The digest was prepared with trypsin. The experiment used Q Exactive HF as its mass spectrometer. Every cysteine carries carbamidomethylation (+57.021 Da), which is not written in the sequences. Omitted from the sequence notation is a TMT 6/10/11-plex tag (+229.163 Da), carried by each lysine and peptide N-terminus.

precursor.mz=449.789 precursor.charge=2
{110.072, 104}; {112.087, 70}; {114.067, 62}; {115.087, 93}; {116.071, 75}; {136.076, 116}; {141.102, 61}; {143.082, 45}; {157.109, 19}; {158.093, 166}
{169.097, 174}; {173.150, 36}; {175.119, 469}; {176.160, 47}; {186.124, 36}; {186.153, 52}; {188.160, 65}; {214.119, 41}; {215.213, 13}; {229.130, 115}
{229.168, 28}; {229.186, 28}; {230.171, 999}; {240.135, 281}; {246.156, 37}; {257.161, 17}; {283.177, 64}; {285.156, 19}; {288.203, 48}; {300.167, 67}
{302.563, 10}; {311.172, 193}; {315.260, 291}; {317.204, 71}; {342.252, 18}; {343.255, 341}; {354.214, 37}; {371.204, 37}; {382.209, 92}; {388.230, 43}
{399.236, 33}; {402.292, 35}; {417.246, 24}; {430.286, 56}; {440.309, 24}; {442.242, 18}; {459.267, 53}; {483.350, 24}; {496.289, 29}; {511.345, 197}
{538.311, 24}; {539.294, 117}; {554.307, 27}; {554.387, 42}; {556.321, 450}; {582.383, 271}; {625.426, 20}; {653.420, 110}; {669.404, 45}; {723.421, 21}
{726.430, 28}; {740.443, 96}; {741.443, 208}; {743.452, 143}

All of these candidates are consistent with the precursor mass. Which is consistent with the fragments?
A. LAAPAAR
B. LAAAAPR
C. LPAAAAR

C
The b and y ion matches total 6 for A, 3 for B and 10 for C.

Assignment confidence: 99%
Fragment assignments:
mz,ion
230.171,whole tag
175.119,y1
556.321,y6
343.255,b1
315.260,a1
240.135,internal PAA
582.383,b4
511.345,b3
311.172,internal PAAA
169.097,internal PA
158.093,y1-NH3
539.294,y6-NH3
229.130,y2-NH3
653.420,b5
115.087,internal AA-CO
382.209,internal PAAAA
112.087,R-NH3 immonium
300.167,y3-NH3
141.102,internal PA-CO
459.267,y5
143.082,internal AA
388.230,y4
554.387,a4
214.119,internal AAA
371.204,y4-NH3
246.156,y2
440.309,b2
483.350,a3
625.426,a5
285.156,internal AAAA
157.109,y1-H2O
442.242,y5-NH3